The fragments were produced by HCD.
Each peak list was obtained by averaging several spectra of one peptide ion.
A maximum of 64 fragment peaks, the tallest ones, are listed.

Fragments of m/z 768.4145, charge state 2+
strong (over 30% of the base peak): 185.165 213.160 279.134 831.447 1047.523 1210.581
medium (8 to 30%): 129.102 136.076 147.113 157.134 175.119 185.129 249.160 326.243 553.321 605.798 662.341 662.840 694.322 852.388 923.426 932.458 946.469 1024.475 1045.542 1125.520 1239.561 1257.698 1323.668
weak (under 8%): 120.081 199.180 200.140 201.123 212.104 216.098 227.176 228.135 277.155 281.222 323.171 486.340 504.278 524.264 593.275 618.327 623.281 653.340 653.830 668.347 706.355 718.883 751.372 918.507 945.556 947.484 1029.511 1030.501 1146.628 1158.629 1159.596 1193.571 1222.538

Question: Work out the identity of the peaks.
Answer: y2 +PY at 279.134, y5 +PNK at 618.327, y7 +GR at 831.447, y8 +D at 946.469, y9 +T at 1047.523, y9(2+) at 524.264, y10 +Y at 1210.581, y10(2+) at 605.798, y11 +L at 1323.668, y11(2+) at 662.341, y12(2+) +L at 718.883, b2 +VL at 213.160, b3 +L at 326.243, b8 at 918.507, b11 +PNK at 1257.698, y9-H2O at 1029.511, y9-NH3 at 1030.501, y10-NH3 at 1193.571, y11-H2O(2+) at 653.340, y11-NH3(2+) at 653.830, a2 at 185.165, internal LL-CO at 199.180, internal PN at 212.104, internal LL at 227.176, internal LY-CO at 249.160, internal LY at 277.155, immonium Y at 136.076, y11(2+) 13C at 662.840, y8 13C at 947.484

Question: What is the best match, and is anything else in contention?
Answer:
#1 VLLYTDGRPNKPY | almost certain

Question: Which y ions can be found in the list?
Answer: y2, y5, y7, y8, y9, y10, y11 and y12.

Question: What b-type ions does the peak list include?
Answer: b2, b3, b8 and b11.

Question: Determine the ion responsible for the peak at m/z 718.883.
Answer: Peak m/z 718.883 -> y12(2+): the last 12 residues (LLYTDGRPNKPY), charge 2+.